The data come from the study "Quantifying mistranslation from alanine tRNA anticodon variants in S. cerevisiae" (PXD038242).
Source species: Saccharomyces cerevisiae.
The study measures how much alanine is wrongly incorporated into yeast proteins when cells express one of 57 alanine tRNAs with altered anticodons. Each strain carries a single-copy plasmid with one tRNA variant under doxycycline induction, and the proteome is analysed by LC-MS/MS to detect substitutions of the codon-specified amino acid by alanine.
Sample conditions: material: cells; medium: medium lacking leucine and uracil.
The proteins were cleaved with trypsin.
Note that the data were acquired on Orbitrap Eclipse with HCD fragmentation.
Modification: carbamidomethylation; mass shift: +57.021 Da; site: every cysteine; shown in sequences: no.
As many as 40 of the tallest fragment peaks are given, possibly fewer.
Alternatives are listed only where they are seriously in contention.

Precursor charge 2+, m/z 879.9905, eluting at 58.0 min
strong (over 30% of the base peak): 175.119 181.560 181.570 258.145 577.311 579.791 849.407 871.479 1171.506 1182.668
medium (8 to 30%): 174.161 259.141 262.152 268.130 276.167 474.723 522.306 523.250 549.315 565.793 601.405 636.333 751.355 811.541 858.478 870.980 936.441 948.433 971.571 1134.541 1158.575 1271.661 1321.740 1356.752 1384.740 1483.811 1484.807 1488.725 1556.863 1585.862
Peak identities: y1 = 175.119 | y2 = 276.167 | y5 = 601.405 | y7 = 811.541 | y8 = 971.571 | y10 = 1182.668 | b2 = 258.145 | b4 = 577.311 | b7 = 948.433 | b7^2+ = 474.723 | b8^2+ = 523.250 | b9 = 1158.575 | b9^2+ = 579.791 | b10 = 1271.661 | b10^2+ = 636.333 | b11 = 1384.740 | b12 = 1483.811 | y2-17 = 259.141 | y11-17 = 1321.740 | y12-17 = 1484.807 | a4 = 549.315 | a11 = 1356.752 | precursor-18^2+ = 870.980 | precursor-17^2+ = 871.479
Ranking:
- SK[Acetyl]YRPNCPIILVTR - 0.90
- [Acetyl]-SKYRPNCPIILVTR - 0.05
Modifications: acetylation on K2; Formula: C78H131N23O21S; Precursor error: +3.1 ppm; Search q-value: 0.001; Taxon: Saccharomyces cerevisiae